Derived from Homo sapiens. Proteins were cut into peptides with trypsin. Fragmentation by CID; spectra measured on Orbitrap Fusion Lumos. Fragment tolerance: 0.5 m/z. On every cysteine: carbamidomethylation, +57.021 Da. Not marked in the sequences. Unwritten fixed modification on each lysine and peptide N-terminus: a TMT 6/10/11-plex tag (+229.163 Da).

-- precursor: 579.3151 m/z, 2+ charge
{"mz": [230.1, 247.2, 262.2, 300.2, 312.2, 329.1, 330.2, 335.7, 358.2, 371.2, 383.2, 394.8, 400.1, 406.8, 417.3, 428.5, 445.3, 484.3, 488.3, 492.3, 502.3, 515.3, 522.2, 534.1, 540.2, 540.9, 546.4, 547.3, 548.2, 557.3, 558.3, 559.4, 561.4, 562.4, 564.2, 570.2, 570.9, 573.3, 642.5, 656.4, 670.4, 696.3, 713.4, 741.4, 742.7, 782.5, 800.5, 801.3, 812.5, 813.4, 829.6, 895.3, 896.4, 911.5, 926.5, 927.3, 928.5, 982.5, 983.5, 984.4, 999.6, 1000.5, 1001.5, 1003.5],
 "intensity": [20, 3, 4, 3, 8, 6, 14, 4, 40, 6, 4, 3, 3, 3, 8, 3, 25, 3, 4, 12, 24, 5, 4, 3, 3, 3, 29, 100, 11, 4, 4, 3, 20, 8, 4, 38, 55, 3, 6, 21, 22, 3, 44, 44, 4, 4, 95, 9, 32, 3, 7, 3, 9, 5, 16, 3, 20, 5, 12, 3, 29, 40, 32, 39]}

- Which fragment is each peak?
  488.3 [y5]; 656.4 [y7]; 713.4 [y8]; 800.5 [y9]; 358.2 [b1]; 445.3 [b2]; 502.3 [b3]; 670.4 [b5]; 741.4 [b6]; 812.5 [b7]; 926.5 [b8]; 983.5 [b9]; 400.1 [y4-NH3]; 696.3 [y8-NH3]; 782.5 [y9-H2O]; 484.3 [b3-H2O]; 330.2 [a1]; 417.3 [a2 or y4]; 570.2 [parent-H2O 2+]; 813.4 [b7 iso1]; 927.3 [b8 iso1]; 984.4 [b9 iso1]

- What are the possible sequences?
  QSGPAAANGR (near certain, 99%)

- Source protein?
  E3 ubiquitin-protein ligase ZNRF2 (ZNRF2, Q8NHG8), residues 5 to 14.

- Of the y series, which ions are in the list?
  y5, y7, y8 and y9.